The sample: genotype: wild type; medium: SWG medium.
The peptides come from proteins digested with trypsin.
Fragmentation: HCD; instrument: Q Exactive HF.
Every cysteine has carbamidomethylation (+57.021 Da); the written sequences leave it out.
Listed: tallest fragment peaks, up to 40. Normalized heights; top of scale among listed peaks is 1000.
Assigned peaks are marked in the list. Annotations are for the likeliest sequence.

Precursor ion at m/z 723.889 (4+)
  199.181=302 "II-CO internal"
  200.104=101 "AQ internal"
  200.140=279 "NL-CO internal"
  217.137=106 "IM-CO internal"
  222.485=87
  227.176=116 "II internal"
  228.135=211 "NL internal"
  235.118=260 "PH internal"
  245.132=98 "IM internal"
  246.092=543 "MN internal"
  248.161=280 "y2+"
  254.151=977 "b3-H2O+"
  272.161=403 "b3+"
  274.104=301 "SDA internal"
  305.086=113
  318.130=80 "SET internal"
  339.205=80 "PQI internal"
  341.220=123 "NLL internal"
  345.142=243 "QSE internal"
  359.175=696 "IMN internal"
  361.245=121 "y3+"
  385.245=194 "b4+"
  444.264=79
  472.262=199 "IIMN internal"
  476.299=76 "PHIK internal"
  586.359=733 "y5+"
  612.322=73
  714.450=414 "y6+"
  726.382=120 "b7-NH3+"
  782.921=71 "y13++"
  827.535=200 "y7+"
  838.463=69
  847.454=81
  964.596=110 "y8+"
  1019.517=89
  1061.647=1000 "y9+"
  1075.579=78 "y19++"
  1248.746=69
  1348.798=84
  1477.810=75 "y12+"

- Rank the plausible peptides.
  GTIIMNLLSDAAQSETWPHIKPQITK (0.99)

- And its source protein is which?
  Ketol-acid reductoisomerase, mitochondrial (SMACR_03111, A0A8S8ZUD5), residues 143 to 168.

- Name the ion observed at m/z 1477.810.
  At m/z 1477.810: y12+, corresponding to the last 12 residues (ETWPHIKPQITK), charge 1+.

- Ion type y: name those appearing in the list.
  y2, y3, y5, y6, y7, y8, y9, y12, y13 and y19.

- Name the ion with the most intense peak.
  Identity of m/z 1061.647: y9+ - the last 9 residues (PHIKPQITK), charge 1+.